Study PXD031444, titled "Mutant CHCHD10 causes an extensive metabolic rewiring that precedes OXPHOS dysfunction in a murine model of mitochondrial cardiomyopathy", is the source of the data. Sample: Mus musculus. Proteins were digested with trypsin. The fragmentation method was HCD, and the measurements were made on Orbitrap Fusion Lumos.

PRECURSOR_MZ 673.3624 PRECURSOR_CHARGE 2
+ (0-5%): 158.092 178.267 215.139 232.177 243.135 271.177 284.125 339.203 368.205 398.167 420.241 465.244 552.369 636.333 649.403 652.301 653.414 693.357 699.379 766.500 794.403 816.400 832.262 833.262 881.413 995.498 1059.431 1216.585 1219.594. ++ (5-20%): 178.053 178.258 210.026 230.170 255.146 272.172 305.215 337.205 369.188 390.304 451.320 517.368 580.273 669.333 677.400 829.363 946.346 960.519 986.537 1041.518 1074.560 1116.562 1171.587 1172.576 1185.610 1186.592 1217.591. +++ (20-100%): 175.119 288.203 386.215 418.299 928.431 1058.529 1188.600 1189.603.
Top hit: (tmtpro)-LVC(cam)PADNPR
Conf.: highly likely
Theoretical neutral mass: 1344.7145 Da | Error: -3.1 ppm | Bonds covered: 6 of 8 | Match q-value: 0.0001 | Protein: von Willebrand factor (Vwf, Q8CIZ8) | Taxon: Mus musculus | Residues whose order the peaks leave open: P4-D6
Fragment ions:
  386.215 y3
  175.119 y1
  418.299 b1
  928.431 y8
  272.172 y2
  960.519 b6
  517.368 b2
  677.400 b3
  369.188 y3-NH3
  255.146 y2-NH3
  305.215 intact tag
  829.363 y7
  669.333 y6
  390.304 a1
  1074.560 b7
  284.125 int PAD
  649.403 a3
  158.092 y1-NH3
  368.205 y3-H2O
  398.167 int PADN
  652.301 y6-NH3